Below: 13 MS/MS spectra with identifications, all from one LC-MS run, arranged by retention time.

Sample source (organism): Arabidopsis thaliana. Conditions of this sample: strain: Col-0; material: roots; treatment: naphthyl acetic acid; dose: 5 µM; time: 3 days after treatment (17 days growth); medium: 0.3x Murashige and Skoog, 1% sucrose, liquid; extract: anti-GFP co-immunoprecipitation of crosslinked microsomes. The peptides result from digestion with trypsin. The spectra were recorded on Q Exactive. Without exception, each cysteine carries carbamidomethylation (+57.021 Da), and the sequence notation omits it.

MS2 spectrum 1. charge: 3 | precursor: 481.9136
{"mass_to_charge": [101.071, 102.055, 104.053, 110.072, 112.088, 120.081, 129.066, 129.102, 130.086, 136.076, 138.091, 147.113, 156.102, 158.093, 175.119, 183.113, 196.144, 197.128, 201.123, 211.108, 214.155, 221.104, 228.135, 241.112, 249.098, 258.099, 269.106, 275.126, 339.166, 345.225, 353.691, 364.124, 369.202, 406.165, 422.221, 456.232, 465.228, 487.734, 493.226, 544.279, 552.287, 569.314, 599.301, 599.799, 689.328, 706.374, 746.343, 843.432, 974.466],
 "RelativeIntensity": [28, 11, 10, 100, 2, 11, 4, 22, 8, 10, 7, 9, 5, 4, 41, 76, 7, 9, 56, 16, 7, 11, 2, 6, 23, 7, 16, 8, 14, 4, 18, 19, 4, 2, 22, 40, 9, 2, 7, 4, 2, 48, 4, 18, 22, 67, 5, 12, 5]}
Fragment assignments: 175.119: y1 | 369.202: y3 | 456.232: y4 | 569.314: y5 | 706.374: y6 | 353.691: y6²⁺ | 843.432: y7 | 422.221: y7²⁺ | 974.466: y8 | 487.734: y8²⁺ | 544.279: y9²⁺ | 158.093: y1-NH3 | 552.287: y5-NH3 | 599.301: y10-H2O²⁺ | 599.799: y10-NH3²⁺ | 211.108: b2-H2O | 339.166: b3-H2O | 102.055: a1 | 201.123: a2 | 228.135: internal-VQ | 241.112: internal-MH-CO | 269.106: internal-MH | 275.126: internal-HH | 406.165: internal-MHH | 101.071: imm Q | 104.053: imm M | 110.072: imm H | 112.088: imm R-NH3
Leading candidate: EVQIMHHLSGHR
Reliability: 0.99
Calculated mass: 1442.7201 Da; Intensity explained: 67%; Stretches of unproven order: E1-Q3, G10-H11

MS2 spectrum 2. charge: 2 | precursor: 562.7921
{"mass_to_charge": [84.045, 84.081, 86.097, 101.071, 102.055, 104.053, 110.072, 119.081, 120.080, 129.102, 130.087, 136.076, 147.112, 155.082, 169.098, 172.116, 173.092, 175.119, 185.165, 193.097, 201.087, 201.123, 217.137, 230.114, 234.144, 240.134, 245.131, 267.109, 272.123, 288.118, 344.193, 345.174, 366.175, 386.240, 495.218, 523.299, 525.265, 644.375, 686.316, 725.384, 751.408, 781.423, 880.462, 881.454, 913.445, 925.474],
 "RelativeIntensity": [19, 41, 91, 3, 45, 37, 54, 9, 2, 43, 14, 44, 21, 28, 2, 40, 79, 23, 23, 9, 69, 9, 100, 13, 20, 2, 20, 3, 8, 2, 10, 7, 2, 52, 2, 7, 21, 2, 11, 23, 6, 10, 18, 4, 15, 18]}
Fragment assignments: 147.112: y1 | 386.240: y4 | 523.299: y5 | 751.408: y7 | 245.131: b2 | 129.102: y1-H2O | 130.087: y1-NH3 | 201.123: y2-NH3 | 217.137: a2 | 240.134: internal-PAA | 366.175: internal-VEH | 495.218: internal-EVEH | 84.045: imm E-H2O | 84.081: imm K-NH3 | 86.097: imm L/I | 102.055: imm E | 104.053: imm M | 110.072: imm H
Leading candidate: MLEVEHPAAK
Reliability: 0.99
Calculated mass: 1123.5696 Da; Intensity explained: 52%; Stretches of unproven order: M1-L2, V4-E5, P7-A9

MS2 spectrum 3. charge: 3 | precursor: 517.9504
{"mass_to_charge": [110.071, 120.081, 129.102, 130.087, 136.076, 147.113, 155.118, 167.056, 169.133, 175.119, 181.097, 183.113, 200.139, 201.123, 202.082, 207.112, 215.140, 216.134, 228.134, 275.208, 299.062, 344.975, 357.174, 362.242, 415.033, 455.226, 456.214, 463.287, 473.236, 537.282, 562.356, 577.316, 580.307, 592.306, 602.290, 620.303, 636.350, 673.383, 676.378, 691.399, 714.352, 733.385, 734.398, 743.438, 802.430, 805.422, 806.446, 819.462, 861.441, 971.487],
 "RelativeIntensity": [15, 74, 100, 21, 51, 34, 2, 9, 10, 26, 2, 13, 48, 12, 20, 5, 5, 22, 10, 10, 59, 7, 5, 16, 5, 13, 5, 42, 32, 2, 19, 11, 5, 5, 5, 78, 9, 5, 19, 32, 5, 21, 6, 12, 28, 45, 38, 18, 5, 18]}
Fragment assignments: 147.113: y1 | 275.208: y2 | 362.242: y3 | 463.287: y4 | 562.356: y5 | 691.399: y6 | 819.462: y7 | 473.236: b5 | 620.303: b6 | 733.385: b7 | 861.441: b8 | 129.102: y1-H2O | 130.087: y1-NH3 | 673.383: y6-H2O | 802.430: y7-NH3 | 455.226: b5-H2O | 456.214: b5-NH3 | 602.290: b6-H2O | 592.306: a6 | 183.113: internal-VT-H2O | 201.123: internal-VT | 216.134: internal-SK | 357.174: internal-QEV | 120.081: imm F
Leading candidate: KGTADFLQEVTSKK
Reliability: 0.99
Calculated mass: 1550.8304 Da; Intensity explained: 58%; Stretches of unproven order: K1-D5

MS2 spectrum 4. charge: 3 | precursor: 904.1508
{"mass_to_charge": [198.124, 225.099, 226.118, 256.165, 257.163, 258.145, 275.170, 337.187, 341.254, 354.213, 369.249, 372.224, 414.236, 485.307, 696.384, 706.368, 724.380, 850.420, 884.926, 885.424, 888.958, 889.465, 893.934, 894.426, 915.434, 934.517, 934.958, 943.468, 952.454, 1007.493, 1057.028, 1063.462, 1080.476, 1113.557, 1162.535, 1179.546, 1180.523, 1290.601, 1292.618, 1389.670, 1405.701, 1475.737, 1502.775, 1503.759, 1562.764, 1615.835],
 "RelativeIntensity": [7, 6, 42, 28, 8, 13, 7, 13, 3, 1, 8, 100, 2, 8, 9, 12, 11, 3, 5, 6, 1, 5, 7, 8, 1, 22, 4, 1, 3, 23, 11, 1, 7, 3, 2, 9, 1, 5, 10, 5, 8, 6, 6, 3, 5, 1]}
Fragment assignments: 275.170: y2 | 372.224: y3 | 485.307: y4 | 888.958: y16²⁺ | 256.165: b3 | 369.249: b4 | 724.380: b7 | 934.517: b9 | 1475.737: b14 | 1562.764: b15 | 850.420: b16²⁺ | 893.934: b17²⁺ | 943.468: b18²⁺ | 1007.493: b19²⁺ | 1057.028: b20²⁺ | 1113.557: b21²⁺ | 257.163: y2-H2O | 258.145: y2-NH3 | 354.213: y3-H2O | 706.368: b7-H2O | 884.926: b17-H2O²⁺ | 885.424: b17-NH3²⁺ | 934.958: b18-NH3²⁺ | 341.254: a4 | 696.384: a7 | 198.124: internal-PQ-CO | 225.099: internal-SH | 226.118: internal-PQ | 414.236: internal-SVQV
Leading candidate: AIAIMSHPIPNTNDSHSVQVIIPQK
Reliability: 0.99
Calculated mass: 2709.4272 Da; Intensity explained: 80%; Protein's organism: Arabidopsis thaliana; Stretches of unproven order: A1-A3, M5-H7, P8-I9, P10-D14, Q24-K25

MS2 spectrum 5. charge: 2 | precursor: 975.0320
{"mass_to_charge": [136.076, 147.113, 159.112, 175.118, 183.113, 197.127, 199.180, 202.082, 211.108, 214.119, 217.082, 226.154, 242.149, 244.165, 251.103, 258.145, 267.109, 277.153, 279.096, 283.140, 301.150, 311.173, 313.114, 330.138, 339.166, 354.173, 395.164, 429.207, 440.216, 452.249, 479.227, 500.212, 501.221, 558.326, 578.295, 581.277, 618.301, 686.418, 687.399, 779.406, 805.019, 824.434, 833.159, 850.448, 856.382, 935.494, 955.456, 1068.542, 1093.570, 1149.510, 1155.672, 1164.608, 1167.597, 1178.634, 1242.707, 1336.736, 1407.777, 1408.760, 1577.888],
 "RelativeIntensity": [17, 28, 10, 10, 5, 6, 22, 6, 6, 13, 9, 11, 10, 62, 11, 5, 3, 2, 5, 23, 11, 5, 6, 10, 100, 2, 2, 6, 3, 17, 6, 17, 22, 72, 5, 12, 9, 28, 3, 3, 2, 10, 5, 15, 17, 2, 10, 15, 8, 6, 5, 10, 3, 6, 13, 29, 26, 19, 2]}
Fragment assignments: 147.113: y1 | 244.165: y2 | 824.434: y6 | 1336.736: y11 | 1407.777: y12 | 1577.888: y14 | 214.119: b2 | 301.150: b3 | 429.207: b5 | 226.154: y2-H2O | 283.140: b3-H2O | 354.173: b4-H2O | 242.149: internal-AGI | 330.138: internal-NSAG | 395.164: internal-QHE
Leading candidate: VNSAGIASALIQHEWKPK
Reliability: 0.99
Calculated mass: 1948.0530 Da; Intensity explained: 30%; Stretches of unproven order: V1-N2, S8-Q12, H13-K16

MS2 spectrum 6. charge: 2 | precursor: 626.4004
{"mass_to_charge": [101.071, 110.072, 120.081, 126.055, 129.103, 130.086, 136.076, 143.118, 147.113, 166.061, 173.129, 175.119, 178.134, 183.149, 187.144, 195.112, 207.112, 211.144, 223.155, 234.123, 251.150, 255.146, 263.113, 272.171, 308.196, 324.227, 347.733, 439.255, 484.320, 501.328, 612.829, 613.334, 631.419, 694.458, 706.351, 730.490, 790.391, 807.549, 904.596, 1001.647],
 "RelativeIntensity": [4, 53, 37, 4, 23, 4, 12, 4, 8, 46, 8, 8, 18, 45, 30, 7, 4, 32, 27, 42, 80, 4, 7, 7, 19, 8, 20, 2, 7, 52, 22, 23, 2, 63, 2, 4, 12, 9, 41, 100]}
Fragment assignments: 175.119: y1 | 272.171: y2 | 484.320: y4 | 694.458: y6 | 347.733: y6²⁺ | 807.549: y7 | 904.596: y8 | 1001.647: y9 | 501.328: y9²⁺ | 251.150: b2 | 255.146: y2-NH3 | 223.155: a2 | 183.149: internal-PL-CO | 195.112: internal-PP | 211.144: internal-PL | 308.196: internal-PPL | 324.227: internal-LPL | 631.419: internal-PPLPLL | 110.072: imm H
Leading candidate: LHPPLPLLVPR
Reliability: 0.99
Calculated mass: 1250.7863 Da; Intensity explained: 65%; Stretches of unproven order: L1-H2, P6-L7, L8-V9

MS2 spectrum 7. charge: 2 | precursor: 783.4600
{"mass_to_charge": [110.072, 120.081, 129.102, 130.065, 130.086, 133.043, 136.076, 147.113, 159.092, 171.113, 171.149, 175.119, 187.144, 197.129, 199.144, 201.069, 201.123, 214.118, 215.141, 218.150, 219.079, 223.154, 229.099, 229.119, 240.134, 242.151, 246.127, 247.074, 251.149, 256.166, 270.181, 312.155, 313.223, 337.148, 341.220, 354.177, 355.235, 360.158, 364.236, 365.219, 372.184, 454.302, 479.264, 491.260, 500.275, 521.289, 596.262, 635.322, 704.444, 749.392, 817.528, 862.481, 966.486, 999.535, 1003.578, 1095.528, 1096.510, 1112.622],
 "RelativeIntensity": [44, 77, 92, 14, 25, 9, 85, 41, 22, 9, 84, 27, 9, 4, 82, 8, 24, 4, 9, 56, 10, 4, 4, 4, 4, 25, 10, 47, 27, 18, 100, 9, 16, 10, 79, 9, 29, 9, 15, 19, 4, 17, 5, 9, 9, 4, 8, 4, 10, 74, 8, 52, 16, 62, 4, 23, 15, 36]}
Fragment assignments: 147.113: y1 | 218.150: y2 | 365.219: y3 | 479.264: y4 | 749.392: y7 | 862.481: y8 | 999.535: y9 | 500.275: y9²⁺ | 1112.622: y10 | 199.144: b2 | 270.181: b3 | 341.220: b4 | 454.302: b5 | 704.444: b7 | 817.528: b8 | 129.102: y1-H2O | 130.086: y1-NH3 | 201.123: y2-NH3 | 171.149: a2 | 313.223: a4 | 171.113: internal-VA | 214.118: internal-NV | 223.154: internal-LH-CO | 242.151: internal-VAA | 251.149: internal-LH | 256.166: internal-AAI | 355.235: internal-VAAI | 364.236: internal-ILH | 110.072: imm H | 120.081: imm F
Leading candidate: VVAAILHLGNVNFAK
Reliability: 0.99
Calculated mass: 1564.9089 Da; Intensity explained: 75%; Stretches of unproven order: G9-V11

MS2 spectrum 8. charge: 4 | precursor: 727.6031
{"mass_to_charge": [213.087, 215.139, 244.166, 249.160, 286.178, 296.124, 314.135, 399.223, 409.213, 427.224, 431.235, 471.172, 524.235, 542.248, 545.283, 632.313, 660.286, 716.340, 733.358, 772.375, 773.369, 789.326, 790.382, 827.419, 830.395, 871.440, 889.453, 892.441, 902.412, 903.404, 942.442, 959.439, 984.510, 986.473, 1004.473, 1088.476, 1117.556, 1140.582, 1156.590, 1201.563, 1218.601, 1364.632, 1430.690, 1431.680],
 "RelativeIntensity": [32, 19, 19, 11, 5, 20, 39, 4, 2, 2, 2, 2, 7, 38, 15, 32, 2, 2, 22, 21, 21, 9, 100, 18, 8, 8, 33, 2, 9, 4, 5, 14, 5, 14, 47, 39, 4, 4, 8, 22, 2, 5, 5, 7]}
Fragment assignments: 431.235: y3 | 545.283: y4 | 632.313: y5 | 733.358: y6 | 790.382: y7 | 889.453: y8 | 1004.473: y9 | 1117.556: y10 | 1218.601: y11 | 1430.690: y13 | 772.375: y14²⁺ | 830.395: b8 | 959.439: b9 | 1088.476: b10 | 1201.563: b11 | 1364.632: b12 | 716.340: y6-NH3 | 773.369: y7-NH3 | 871.440: y8-H2O | 986.473: y9-H2O | 213.087: internal-PD | 215.139: internal-TI | 296.124: internal-PDT-H2O | 314.135: internal-PDT | 542.248: internal-PDTID
Leading candidate: DALKSGEEEELYLPDTIDVGTSNQQR
Reliability: 0.99
Calculated mass: 2906.3781 Da; Intensity explained: 82%; Protein's organism: Arabidopsis thaliana; Stretches of unproven order: D1-E8, P14-D15, Q24-R26

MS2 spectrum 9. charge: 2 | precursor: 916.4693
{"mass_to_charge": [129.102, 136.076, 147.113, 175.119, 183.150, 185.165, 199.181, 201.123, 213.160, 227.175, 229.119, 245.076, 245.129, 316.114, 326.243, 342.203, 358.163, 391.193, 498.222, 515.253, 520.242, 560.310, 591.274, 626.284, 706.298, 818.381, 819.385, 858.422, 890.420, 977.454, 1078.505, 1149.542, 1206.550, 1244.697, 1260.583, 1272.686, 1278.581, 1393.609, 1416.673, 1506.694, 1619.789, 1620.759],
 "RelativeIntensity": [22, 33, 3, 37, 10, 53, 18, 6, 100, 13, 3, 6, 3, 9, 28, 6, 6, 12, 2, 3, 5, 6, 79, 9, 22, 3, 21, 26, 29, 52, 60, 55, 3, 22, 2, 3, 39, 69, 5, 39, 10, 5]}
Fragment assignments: 175.119: y1 | 391.193: y3 | 520.242: y4 | 591.274: y5 | 706.298: y6 | 819.385: y7 | 890.420: y8 | 977.454: y9 | 1078.505: y10 | 1149.542: y11 | 1278.581: y12 | 1393.609: y13 | 1506.694: y14 | 1619.789: y15 | 213.160: b2 | 326.243: b3 | 1260.583: y12-H2O | 858.422: y16-NH3²⁺ | 185.165: a2 | 199.181: internal-LL-CO | 201.123: internal-LD-CO | 227.175: internal-LL | 229.119: internal-LD | 245.076: internal-DE | 316.114: internal-DEA | 342.203: internal-LLD | 358.163: internal-LDE
Leading candidate: VLLLDEATSALDAESER
Reliability: 0.99
Calculated mass: 1830.9211 Da; Intensity explained: 86%; Stretches of unproven order: V1-L2, S15-E16

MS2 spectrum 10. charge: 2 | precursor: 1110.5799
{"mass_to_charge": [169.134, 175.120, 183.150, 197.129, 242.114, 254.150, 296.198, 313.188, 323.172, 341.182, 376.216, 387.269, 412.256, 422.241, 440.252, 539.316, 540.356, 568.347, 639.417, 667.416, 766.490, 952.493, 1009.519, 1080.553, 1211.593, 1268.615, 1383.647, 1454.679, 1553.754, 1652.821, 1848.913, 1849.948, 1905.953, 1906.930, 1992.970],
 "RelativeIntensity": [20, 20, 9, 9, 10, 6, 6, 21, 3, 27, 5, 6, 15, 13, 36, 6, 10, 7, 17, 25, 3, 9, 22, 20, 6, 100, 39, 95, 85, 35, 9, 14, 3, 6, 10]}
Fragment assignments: 175.120: y1 | 387.269: y3 | 952.493: y8 | 1009.519: y9 | 1080.553: y10 | 1211.593: y11 | 1268.615: y12 | 1383.647: y13 | 1454.679: y14 | 1553.754: y15 | 1652.821: y16 | 1848.913: y18 | 1905.953: y19 | 1992.970: y20 | 568.347: b6 | 667.416: b7 | 766.490: b8 | 540.356: a6 | 639.417: a7 | 169.134: internal-PV-CO | 197.129: internal-PV | 242.114: internal-SGP | 254.150: internal-GPV | 296.198: internal-PVV | 341.182: internal-VSGP
Leading candidate: KVSGPVVVADGMAGAAMYELVR
Reliability: 0.99
Calculated mass: 2219.1442 Da; Intensity explained: 83%; Protein's organism: Arabidopsis thaliana; Stretches of unproven order: K1-V2, P5-V6, A15-E19, L20-V21

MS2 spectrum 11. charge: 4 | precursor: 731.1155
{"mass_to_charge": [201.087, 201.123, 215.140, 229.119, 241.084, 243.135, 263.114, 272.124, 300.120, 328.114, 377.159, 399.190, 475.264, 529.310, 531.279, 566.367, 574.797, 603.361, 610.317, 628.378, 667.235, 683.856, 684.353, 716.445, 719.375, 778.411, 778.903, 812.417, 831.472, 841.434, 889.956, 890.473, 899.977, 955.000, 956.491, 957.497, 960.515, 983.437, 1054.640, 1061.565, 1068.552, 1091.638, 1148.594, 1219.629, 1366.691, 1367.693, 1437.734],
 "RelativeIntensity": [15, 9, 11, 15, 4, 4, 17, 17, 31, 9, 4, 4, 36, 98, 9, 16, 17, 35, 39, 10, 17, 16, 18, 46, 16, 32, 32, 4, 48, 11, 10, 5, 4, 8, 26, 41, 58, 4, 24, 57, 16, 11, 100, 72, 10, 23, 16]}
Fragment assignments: 475.264: y4 | 603.361: y5 | 716.445: y6 | 831.472: y7 | 960.515: y8 | 1061.565: y9 | 531.279: y9²⁺ | 1148.594: y10 | 574.797: y10²⁺ | 1219.629: y11 | 610.317: y11²⁺ | 1366.691: y12 | 683.856: y12²⁺ | 1437.734: y13 | 719.375: y13²⁺ | 889.956: y16²⁺ | 272.124: b3 | 201.087: internal-AE | 201.123: internal-VE-CO | 215.140: internal-EI-CO | 229.119: internal-VE | 243.135: internal-EI | 300.120: internal-PSD | 399.190: internal-PSDV | 684.353: y12²⁺ M+1
Leading candidate: AAEESPSDVKEIVEAFASTEDLKNVSR
Reliability: 0.90
Calculated mass: 2920.4302 Da; Intensity explained: 63%; Stretches of unproven order: A1-E3, E4-E11, I12-E14, N24-R27

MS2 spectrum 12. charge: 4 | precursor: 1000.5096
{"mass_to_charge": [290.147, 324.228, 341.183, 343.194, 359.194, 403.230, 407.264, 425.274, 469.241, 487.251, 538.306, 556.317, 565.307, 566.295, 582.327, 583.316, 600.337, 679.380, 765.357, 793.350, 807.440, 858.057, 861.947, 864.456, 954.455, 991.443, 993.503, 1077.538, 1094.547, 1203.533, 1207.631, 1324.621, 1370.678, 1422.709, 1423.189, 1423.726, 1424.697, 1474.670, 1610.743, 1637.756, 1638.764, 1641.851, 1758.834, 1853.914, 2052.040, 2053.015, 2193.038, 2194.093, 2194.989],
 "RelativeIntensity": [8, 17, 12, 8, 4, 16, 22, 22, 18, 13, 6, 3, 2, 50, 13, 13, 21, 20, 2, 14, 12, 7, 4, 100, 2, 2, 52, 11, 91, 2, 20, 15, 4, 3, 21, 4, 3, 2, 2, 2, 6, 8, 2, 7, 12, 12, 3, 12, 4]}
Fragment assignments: 290.147: y2 | 403.230: y3 | 566.295: y4 | 679.380: y5 | 807.440: y6 | 864.456: y7 | 993.503: y8 | 1094.547: y9 | 1207.631: y10 | 1641.851: y14 | 1853.914: y16 | 2052.040: y18 | 1422.709: y25²⁺ | 359.194: b4 | 487.251: b5 | 600.337: b6 | 341.183: b4-H2O | 469.241: b5-H2O | 582.327: b6-H2O | 583.316: b6-NH3 | 324.228: internal-IPI | 425.274: internal-PILT | 556.317: internal-PILTM
Leading candidate: GSITQIPILTMPNDDITHPTPDLTGYITEGQIYIDR
Reliability: 0.90
Calculated mass: 3997.9983 Da; Intensity explained: 76%; Stretches of unproven order: G1-T4, P7-M11, P12-H18, P19-T20, P21-D22, L23-Y26, D35-R36

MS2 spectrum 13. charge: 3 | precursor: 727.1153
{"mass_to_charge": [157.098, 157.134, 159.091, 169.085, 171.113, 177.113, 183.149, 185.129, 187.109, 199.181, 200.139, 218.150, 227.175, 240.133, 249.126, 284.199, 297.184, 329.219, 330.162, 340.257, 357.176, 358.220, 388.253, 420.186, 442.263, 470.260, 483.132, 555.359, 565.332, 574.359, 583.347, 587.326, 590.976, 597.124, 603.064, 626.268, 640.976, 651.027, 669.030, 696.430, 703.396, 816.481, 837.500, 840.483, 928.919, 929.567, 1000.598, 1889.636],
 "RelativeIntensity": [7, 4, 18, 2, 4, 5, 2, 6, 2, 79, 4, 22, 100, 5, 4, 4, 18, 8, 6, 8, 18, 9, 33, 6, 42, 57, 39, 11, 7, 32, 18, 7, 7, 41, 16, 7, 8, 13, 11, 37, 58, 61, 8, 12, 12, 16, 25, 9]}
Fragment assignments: 218.150: y2 | 388.253: y4 | 574.359: y6 | 703.396: y7 | 816.481: y8 | 929.567: y9 | 1000.598: y10 | 227.175: b2 | 340.257: b3 | 696.430: b7 | 200.139: y2-H2O | 199.181: a2 | 157.098: internal-GV | 157.134: internal-AL-CO | 171.113: internal-VA | 185.129: internal-AL | 187.109: internal-SV | 284.199: internal-VAI | 357.176: internal-PTSA | 470.260: internal-PTSAL | 583.347: internal-PTSALI
Leading candidate: LLLPTSALITGVAILESVGIAK
Reliability: 0.90
Calculated mass: 2178.3239 Da; Intensity explained: 64%; Stretches of unproven order: P4-A7, L8-V12, S17-V18, G19-I20, A21-K22